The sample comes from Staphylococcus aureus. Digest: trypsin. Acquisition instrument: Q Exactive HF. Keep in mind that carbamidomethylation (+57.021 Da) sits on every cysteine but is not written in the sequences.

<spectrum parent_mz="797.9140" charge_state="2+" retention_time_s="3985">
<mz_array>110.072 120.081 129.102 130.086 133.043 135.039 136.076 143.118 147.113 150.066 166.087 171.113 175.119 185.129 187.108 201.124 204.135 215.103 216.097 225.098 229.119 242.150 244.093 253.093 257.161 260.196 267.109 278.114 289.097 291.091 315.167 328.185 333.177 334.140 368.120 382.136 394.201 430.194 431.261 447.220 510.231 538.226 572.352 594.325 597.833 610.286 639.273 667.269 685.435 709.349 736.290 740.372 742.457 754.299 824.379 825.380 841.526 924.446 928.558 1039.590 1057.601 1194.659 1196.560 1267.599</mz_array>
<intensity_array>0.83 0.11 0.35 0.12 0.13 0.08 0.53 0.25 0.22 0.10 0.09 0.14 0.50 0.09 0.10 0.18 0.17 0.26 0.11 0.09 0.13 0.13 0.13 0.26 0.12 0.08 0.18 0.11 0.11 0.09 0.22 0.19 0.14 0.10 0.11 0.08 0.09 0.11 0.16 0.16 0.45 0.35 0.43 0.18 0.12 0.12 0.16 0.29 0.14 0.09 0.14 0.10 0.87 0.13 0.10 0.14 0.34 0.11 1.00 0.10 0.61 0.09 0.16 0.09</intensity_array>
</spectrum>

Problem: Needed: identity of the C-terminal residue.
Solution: Arginine (R)

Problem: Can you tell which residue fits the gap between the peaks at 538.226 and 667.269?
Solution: The distance between the peaks is 129.043, which fits the residue mass of glutamate (E), 129.043.

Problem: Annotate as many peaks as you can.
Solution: y1 at 175.119, y6 at 572.352, y7 at 685.435, y8 at 742.457, y9 at 841.526, y10 at 928.558, y11 at 1057.601, y12 at 1194.659, y12++ at 597.833, b2 at 171.113, b5 at 538.226, b6 at 667.269, b7 at 754.299, y2-NH3 at 257.161, y11-H2O at 1039.590, b7-H2O at 736.290, a2 at 143.118, a5 at 510.231, a6 at 639.273, internal AI at 185.129, internal SV at 187.108, internal LD-CO at 201.124, internal DH-CO at 225.098, internal LD at 229.119, internal GAI at 242.150, internal DH at 253.093, internal HE at 267.109, internal DDH at 368.120, internal DHE at 382.136, immonium H at 110.072

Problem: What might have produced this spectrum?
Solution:
  GLDDHESVGIGGAIVR (near certain)